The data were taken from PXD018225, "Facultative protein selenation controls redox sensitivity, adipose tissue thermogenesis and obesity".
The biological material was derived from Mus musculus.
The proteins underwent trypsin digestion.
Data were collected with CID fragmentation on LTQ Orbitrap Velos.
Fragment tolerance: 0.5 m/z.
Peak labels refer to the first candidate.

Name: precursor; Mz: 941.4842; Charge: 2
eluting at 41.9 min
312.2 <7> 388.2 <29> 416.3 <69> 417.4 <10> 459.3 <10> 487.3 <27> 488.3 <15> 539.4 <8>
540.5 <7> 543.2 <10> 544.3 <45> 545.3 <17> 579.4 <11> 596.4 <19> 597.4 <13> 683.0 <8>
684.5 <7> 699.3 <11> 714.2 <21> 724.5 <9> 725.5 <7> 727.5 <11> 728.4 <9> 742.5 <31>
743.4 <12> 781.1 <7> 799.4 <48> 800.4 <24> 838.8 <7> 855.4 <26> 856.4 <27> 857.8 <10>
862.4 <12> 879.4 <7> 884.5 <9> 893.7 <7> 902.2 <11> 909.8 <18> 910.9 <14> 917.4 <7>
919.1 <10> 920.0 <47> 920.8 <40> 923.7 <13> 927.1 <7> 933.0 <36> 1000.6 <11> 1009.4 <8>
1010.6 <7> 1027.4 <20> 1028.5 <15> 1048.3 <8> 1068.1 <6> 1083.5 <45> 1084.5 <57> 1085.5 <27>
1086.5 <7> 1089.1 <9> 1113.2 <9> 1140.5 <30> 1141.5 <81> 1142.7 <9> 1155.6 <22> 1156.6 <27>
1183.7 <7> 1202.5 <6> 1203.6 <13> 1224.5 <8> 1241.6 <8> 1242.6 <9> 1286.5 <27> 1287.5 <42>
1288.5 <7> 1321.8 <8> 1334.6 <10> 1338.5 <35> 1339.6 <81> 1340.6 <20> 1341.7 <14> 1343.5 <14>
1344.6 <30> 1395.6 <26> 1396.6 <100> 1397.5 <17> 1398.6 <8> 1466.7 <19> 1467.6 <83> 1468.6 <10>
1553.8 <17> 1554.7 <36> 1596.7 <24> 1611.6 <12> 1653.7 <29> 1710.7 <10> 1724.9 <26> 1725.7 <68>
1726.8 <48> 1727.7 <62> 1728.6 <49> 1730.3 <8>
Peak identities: 539.4 y5 | 596.4 y6 | 855.4 y9 | 1083.5 y11 | 1140.5 y12 | 1241.6 y13 | 1338.5 y14 | 1395.6 y15 | 1466.7 y16 | 416.3 b2 | 487.3 b3 | 544.3 b4 | 742.5 b6 | 799.4 b7 | 1027.4 b9 | 1084.5 b10 | 1155.6 b11 | 1286.5 b12 | 1343.5 b13 | 1553.8 b15 | 312.2 y3-NH3 | 579.4 y6-NH3 | 1224.5 y13-NH3 | 724.5 b6-H2O | 879.4 b8-NH3 | 1009.4 b9-H2O | 388.2 a2 | 459.3 a3 | 417.4 b2 iso1 | 545.3 b4 iso1 | 743.4 b6 iso1 | 800.4 b7 iso1 | 1010.6 b9-H2O iso1 | 1028.5 b9 iso1 | 1085.5 b10 iso1
Sequence: (+229.16)-GEAGPTGPMGAMGPLGPR
Match confidence: 0.99
PTMs: a TMT 6/10/11-plex tag on the N-terminus; Chemical formula: C77[13C]4H133N22[15N]O24S2; Theoretical neutral mass: 1880.9440 Da; Matched intensity: 36%; Cleavages seen: 12 of 17; From protein: Collagen alpha-2(V) chain (Col5a2, Q3U962); Location: 319-336; Observed mass: 1880.954 Da